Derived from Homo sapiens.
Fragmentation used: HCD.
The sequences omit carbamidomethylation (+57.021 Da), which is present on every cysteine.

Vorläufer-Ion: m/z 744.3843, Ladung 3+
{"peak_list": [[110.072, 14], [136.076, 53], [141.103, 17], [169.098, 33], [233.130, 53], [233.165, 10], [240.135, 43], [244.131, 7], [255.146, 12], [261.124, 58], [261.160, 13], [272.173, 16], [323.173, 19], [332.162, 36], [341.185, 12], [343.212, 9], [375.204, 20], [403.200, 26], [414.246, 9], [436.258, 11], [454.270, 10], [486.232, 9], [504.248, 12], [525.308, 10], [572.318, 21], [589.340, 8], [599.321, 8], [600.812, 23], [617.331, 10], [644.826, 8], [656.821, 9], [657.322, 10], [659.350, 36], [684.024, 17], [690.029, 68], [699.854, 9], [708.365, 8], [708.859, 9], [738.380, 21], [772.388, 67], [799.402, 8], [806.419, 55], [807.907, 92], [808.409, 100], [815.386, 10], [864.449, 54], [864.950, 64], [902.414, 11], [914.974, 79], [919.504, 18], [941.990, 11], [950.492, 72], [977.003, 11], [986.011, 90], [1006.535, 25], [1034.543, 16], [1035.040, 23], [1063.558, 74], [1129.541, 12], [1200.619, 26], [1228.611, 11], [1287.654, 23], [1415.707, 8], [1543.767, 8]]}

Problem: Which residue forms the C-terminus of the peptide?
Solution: Arginine [R].

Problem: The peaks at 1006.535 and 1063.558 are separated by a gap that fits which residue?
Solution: It works out to 57.023, which fits glycine (G) (residue mass 57.021).

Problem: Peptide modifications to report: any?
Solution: No modifications to list.

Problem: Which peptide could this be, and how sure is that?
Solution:
1. YPAATLAGAQSHGSIFSGTAAPR (99%)

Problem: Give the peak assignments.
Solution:
808.409 y17++ 13C
807.907 y17++
986.011 y21++
914.974 y19++
1063.558 y11
950.492 y20++
690.029 y22+++
772.388 y16++
864.950 y18++ 13C
261.124 b2
806.419 y8
864.449 y18++
136.076 immonium Y
233.130 a2
240.135 int. PAA
659.350 y7
332.162 b3
169.098 int. PA
403.200 b4
1200.619 y12
1006.535 y10
1035.040 y22++ 13C
1287.654 y13
600.812 y12++
738.380 parent-H2O+++
572.318 y6
375.204 a4
919.504 y9
141.103 int. PA-CO
272.173 y2
1034.543 y22++
110.072 immonium H
261.160 int. IF
255.146 y2-NH3
341.185 int. PAAT
504.248 b5
977.003 y21-H2O++
454.270 int. PAATL
617.331 b6
233.165 int. IF-CO
525.308 int. PAATLA
657.322 b14++ 13C
656.821 b14++
414.246 y4
343.212 y3
589.340 a6
599.321 b6-H2O
708.365 y14++
1415.707 y14
1543.767 y16
244.131 int. AAT